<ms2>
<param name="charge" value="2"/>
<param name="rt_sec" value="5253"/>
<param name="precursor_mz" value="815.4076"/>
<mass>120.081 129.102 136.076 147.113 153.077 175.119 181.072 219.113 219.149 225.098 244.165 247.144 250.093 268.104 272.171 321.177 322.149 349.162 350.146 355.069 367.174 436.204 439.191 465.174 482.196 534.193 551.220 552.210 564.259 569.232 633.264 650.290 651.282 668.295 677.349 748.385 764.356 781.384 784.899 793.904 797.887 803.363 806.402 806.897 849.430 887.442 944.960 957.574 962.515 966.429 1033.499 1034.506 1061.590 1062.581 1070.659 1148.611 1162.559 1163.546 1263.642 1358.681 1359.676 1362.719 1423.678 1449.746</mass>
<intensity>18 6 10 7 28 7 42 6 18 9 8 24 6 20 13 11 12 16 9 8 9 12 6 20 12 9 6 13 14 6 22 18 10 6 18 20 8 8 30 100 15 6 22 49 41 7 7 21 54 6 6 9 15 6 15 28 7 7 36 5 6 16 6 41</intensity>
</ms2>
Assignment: [Carbamyl]-HSVDSVLTALQDSSK, probability 99%
Theoretical neutral mass: 1628.8006 Da
Precursor error: +0.0 ppm
Organism: Homo sapiens
Residues the ladder does not order: none
Fragment annotation: y1-H2O+ (129.102), y1+ (147.113), a1+ (153.077), b1+ (181.072), b2-H2O+ (250.093), b2+ (268.104), y3+ (321.177), b3-H2O+ (349.162), b3+ (367.174), y4+ (436.204), b4+ (482.196), b5-H2O+ (551.220), y5+ (564.259), b5+ (569.232), b6-H2O+ (650.290), b6+ (668.295), y6+ (677.349), y7+ (748.385), b7+ (781.384), p-H2O++ (806.402), p-NH3++ (806.897), y8+ (849.430), y9+ (962.515), y10+ (1061.590), y11+ (1148.611), y12+ (1263.642), y13+ (1362.719), y14+ (1449.746)

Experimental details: Species sampled: Homo sapiens. Sample conditions: strain: U2OS; treatment: hydroxyurea; time: 2 h; extract: His10-SUMO-2 conjugate purification (denaturing). Digested with trypsin. The technique used to fragment the peptides was HCD.